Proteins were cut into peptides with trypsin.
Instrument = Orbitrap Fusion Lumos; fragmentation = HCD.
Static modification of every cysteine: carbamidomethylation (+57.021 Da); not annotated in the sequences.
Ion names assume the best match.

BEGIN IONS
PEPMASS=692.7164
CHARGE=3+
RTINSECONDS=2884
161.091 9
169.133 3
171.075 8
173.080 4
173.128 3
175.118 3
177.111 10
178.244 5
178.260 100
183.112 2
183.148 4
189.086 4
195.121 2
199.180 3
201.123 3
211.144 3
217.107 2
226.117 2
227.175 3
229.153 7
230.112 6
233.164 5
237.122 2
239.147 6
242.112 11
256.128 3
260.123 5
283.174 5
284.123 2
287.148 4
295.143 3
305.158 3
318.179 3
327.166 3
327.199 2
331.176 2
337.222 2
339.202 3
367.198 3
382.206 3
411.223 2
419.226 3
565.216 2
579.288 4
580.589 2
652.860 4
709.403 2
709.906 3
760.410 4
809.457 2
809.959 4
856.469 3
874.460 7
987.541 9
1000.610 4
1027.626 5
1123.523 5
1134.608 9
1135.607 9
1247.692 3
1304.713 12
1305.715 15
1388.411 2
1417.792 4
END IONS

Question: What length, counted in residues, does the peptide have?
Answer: The peptide has 19 residues.

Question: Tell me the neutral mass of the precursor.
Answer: Evaluating 3 × (m/z − 1.00728) gives 2075.127 Da.

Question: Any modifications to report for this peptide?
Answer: No modifications to list.

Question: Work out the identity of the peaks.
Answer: y6 = 760.410; y7 = 874.460; y8 = 987.541; y9 = 1134.608; y10 = 1247.692; y11 = 1304.713; y11(2+) = 652.860; y12 = 1417.792; y12(2+) = 709.403; y14(2+) = 809.457; b2 = 189.086; b3 = 260.123; b2-H2O = 171.075; b3-H2O = 242.112; a2 = 161.091; int SAA = 230.112; int GLF = 318.179; y12(2+) 13C = 709.906; y14(2+) 13C = 809.959; y9 13C = 1135.607; y11 13C = 1305.715

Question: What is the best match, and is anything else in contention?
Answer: TSAAQSLIGLFLNDQELKK 0.99

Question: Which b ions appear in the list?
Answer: b2 and b3.